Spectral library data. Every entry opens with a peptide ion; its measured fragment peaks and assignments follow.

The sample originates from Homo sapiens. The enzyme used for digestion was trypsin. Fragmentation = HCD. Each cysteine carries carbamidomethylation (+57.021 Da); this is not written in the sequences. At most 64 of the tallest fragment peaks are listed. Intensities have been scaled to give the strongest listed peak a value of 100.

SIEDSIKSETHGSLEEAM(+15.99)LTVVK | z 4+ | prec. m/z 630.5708
102.05 13 immonium E
120.08 7
129.10 11 y1-H2O
130.09 9 y1-NH3
147.11 14 y1
173.13 100 y3++
183.15 6
185.16 7
199.18 12
201.12 28 b2
246.18 15 y2
288.79 4
330.17 6 b3
389.23 4 y7++
445.20 4 b4
446.29 18 y4
467.07 6
524.27 13
525.27 5
549.22 4
559.38 27 y5
588.35 4
614.83 9
642.82 8 b12++
665.37 9
686.34 7 b13++
686.83 7 b13++ isotope
706.42 20 y6
707.34 11
707.43 7
734.38 7
746.73 9
752.40 11
752.73 12
762.39 6
767.73 9
768.06 11
768.40 11
768.72 7
772.36 6
773.72 21 y21+++
774.40 12
777.47 7 y7
793.40 7
807.38 28 b15++
808.40 10
811.43 8
828.44 6
833.39 9
858.43 4
871.91 39 b16++
872.93 10
880.92 7
898.94 9
906.52 7
907.42 22 b17++
907.95 14
938.49 6
942.49 9
980.98 9
1034.56 9
1262.53 6
1744.92 5
1858.46 5
Conf.: 99%

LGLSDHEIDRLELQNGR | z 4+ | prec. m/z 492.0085
110.07 32 immonium H
116.05 50
133.09 18
143.12 99 a2
146.94 12
158.09 14 y1-NH3
171.11 44 b2
175.12 23 y1
215.14 5
232.14 65 y2
249.10 11 internal HE-H2O
253.09 13 internal DH
267.11 17 internal HE
322.11 17 internal SDH-H2O
340.13 16 internal SDH
346.18 14 y3
351.20 10
364.01 6
374.01 19
377.97 14
382.13 6 internal DHE
469.17 15 internal SDHE
474.24 16 y4
482.24 14
484.77 10 y8-NH3++
493.93 44 y12+++
494.26 59 y12+++ isotope
510.23 13
520.92 13
526.93 6
532.27 17 y13+++
549.61 13
550.79 30 y9++
555.28 21
555.61 27
561.28 33 y14+++
561.62 45 y14+++ isotope
587.33 50 y5
588.32 14
593.31 5
598.98 19 y15+++
599.31 35 y15+++ isotope
604.80 6
606.31 6
607.34 73 y10++
611.98 6
612.31 27
617.98 56 y16+++
618.32 80 y16+++ isotope
633.31 11
662.86 15 y11-H2O++
663.35 18 y11-NH3++
671.86 100 y11++
716.37 21 y6
717.36 6
731.89 11
740.39 93 y12++
740.89 96 y12++ isotope
797.91 23 y13++
822.43 6
829.46 16 y7
832.42 18 y14-H2O++
841.42 64 y14++
841.92 94 y14++ isotope
Conf.: 99%